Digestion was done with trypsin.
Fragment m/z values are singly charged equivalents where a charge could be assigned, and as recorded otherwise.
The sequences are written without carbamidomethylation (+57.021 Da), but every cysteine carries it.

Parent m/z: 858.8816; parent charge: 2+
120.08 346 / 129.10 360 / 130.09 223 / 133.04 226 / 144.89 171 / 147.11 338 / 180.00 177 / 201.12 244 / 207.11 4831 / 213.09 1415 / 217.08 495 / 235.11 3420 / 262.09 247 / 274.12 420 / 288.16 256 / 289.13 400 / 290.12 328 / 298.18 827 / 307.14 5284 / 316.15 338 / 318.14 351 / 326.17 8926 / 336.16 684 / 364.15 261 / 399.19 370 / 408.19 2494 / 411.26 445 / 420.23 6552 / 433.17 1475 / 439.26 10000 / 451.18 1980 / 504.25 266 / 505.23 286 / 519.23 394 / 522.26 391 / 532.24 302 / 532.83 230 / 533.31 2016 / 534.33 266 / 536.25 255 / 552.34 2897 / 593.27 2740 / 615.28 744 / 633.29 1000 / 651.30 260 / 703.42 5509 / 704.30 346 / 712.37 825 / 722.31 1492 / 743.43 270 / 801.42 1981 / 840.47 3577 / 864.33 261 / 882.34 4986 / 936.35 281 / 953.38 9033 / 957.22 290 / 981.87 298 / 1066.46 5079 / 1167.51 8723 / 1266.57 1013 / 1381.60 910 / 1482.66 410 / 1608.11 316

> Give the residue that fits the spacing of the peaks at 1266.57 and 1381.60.
The residue matching the gap of 115.03 is aspartate (D), residue mass 115.03.

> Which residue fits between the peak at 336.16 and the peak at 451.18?
That is a gap of 115.02, so it matches aspartate (D) (residue mass 115.03).

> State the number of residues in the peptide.
Peptide length = 15 residues.

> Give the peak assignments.
147.11 is y1, 307.14 is y2, 408.19 is y3, 536.25 is y4, 593.27 is y5, 722.31 is y6, 882.34 is y7, 953.38 is y8, 1066.46 is y9, 1167.51 is y10, 1266.57 is y11, 1381.60 is y12, 1482.66 is y13, 235.11 is b2, 336.16 is b3, 451.18 is b4, 651.30 is b6, 129.10 is y1-H2O, 130.09 is y1-NH3, 289.13 is y2-H2O, 290.12 is y2-NH3, 704.30 is y6-H2O, 864.33 is y7-H2O, 936.35 is y8-NH3, 318.14 is b3-H2O, 433.17 is b4-H2O, 532.24 is b5-H2O, 633.29 is b6-H2O, 207.11 is a2, 201.12 is int(VT), 217.08 is int(TD), 262.09 is int(TC), 316.15 is int(TDV), 364.15 is int(FTD), 120.08 is imm F, 133.04 is imm C(cam)

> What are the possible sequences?
SFTDVTLACEGQTCK
Chance of being right: 99%

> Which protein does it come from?
Longitudinals lacking protein-like (LOC118277377, A0A2H1VHN2, Spodoptera frugiperda), residues 29 to 43 (not unique: other genes encoding it, 1).

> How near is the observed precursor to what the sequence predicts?
The theoretical m/z is 858.8820, which gives an error of -0.5 ppm.

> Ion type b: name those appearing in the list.
b2, b3, b4 and b6.

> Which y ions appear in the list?
y1, y2, y3, y4, y5, y6, y7, y8, y9, y10, y11, y12 and y13.